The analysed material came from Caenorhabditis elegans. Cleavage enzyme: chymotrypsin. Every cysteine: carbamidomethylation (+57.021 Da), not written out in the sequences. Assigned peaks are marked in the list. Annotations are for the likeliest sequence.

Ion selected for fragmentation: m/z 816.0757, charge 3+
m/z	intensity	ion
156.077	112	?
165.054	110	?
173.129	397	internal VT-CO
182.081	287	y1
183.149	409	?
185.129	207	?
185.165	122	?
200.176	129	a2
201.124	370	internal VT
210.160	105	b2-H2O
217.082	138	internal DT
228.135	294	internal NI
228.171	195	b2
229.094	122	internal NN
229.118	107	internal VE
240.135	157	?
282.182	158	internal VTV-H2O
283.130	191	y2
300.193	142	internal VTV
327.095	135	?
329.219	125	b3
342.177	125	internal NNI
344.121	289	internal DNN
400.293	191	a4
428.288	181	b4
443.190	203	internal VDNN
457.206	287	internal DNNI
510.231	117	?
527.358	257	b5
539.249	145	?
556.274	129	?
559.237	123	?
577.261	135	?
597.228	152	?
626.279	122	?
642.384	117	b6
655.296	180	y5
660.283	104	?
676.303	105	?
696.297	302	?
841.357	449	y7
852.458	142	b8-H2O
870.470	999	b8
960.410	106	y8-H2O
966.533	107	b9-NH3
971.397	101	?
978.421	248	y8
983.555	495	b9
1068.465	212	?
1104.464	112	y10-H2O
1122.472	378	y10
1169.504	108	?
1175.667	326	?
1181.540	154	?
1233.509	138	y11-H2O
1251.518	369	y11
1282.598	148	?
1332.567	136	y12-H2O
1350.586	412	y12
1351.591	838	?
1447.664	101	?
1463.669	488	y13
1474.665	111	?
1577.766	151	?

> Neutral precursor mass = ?
2445.205 Da, where the mass equals 3 times (m/z − 1.00728).

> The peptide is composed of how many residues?
22 amino acid residues.

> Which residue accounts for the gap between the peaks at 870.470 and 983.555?
The difference is 113.085, which corresponds to leucine or isoleucine (L/I), residue mass 113.084.

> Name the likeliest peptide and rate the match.
KVTVVDNNIIVEGSHGEKEDTY
Est. probability: 99%